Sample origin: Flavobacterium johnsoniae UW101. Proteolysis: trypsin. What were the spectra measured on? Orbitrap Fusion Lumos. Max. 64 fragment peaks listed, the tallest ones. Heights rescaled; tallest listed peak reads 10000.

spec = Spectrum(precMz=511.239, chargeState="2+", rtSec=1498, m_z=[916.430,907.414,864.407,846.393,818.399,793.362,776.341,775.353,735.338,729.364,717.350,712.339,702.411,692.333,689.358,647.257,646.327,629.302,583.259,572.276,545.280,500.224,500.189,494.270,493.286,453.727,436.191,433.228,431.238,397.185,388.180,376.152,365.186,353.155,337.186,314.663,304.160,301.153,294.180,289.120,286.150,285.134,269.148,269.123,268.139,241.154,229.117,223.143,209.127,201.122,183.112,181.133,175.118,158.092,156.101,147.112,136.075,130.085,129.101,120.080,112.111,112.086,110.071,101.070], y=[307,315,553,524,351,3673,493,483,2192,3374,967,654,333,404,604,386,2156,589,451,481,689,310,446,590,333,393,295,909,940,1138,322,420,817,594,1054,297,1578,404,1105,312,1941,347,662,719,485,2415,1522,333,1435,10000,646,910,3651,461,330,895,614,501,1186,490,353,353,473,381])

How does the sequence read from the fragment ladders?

The precursor at m/z 511.239 with charge 2+ has a neutral mass of 1020.463 Da.

For the y series, read from the C-terminus and start from water plus a proton (19.018):
y1 147.112: +128.094 = K
y2 294.180: +147.068 = F
y3 431.238: +137.058 = H
y4 545.280: +114.042 = N
y5 646.327: +101.047 = T
y6 793.362: +147.035 = M(+15.99)
Gap between the last y ion and the whole peptide (MH+): 228.11 = possibly D + L/I, or E + V, or M + P (order not shown)

b ions, from the N-terminus, starting at a proton (1.007):
b2 229.117: +228.110 = possibly D + L/I, or E + V, or M + P (order not shown)
b3 376.152: +147.035 = M(+15.99)

Combined: [228.110]M(+15.99)TNHFK. These steps give only the mass of each gap.

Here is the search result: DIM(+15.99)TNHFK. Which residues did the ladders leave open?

228.110 Da is DI, whose residues add up to 228.111.
The peptide's calculated mass is 1020.470 Da.

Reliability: 99%
Marked peaks: y1+ 147.112 | y2+ 294.180 | y3+ 431.238 | y4+ 545.280 | y5+ 646.327 | y6+ 793.362 | y6++ 397.185 | y7++ 453.727 | b2+ 229.117 | b3+ 376.152 | y1-H2O+ 129.101 | y1-NH3+ 130.085 | y5-NH3+ 629.302 | y5-H2O++ 314.663 | y6-CH4SO+ 729.364 | y6-H2O+ 775.353 | y6-NH3+ 776.341 | y6-CH4SO++ 365.186 | y6-H2O++ 388.180 | a2+ 201.122 | HF internal 285.134 | TNH internal 353.155 | M(+15.99)TNH internal 500.189 | TNHF internal 500.224 | immonium H 110.071 | immonium F 120.080